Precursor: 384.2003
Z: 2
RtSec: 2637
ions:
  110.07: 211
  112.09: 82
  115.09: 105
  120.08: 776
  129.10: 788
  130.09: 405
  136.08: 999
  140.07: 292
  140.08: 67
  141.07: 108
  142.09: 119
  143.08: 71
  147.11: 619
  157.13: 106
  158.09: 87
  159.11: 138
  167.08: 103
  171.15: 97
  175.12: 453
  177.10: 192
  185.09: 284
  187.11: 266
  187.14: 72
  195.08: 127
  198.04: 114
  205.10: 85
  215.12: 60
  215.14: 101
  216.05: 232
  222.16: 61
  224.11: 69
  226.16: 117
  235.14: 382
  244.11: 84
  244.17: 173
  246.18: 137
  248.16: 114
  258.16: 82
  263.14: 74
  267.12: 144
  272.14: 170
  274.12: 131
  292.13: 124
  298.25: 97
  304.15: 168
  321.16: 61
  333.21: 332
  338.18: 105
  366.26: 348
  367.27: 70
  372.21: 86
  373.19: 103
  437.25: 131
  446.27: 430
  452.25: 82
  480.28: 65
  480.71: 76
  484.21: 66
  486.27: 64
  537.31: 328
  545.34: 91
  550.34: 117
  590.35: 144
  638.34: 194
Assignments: 120.08 -> immonium F, 129.10 -> y1-H2O, 130.09 -> y1-NH3, 147.11 -> y1, 246.18 -> y2, 274.12 -> GFS-H2O internal, 292.13 -> GFS internal, 333.21 -> y3, 480.28 -> y4, 537.31 -> y5, 638.34 -> y6
Peptide call: ETGFSVK
Est. probability: 0.99
Modified residues: none
Theoretical neutral mass: 766.3861 Da
Error: -0.1 ppm
Matched intensity: 32%
Source protein: Tyrosine-protein phosphatase non-receptor type 2 (PTPN2, P17706)
Location: 138-144
Taxon: Homo sapiens
Order not fixed by the main ion series: none

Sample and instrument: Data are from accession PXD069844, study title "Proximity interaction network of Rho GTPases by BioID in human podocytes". Species: Homo sapiens. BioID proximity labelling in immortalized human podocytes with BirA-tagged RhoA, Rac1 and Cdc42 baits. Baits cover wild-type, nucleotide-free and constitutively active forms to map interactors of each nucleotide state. Sample details: material: immortalized podocytes, streptavidin pulldown; treatment: BioID bait Cdc42; genotype: wild type. Digestion enzyme: trypsin. The data come from Orbitrap Fusion.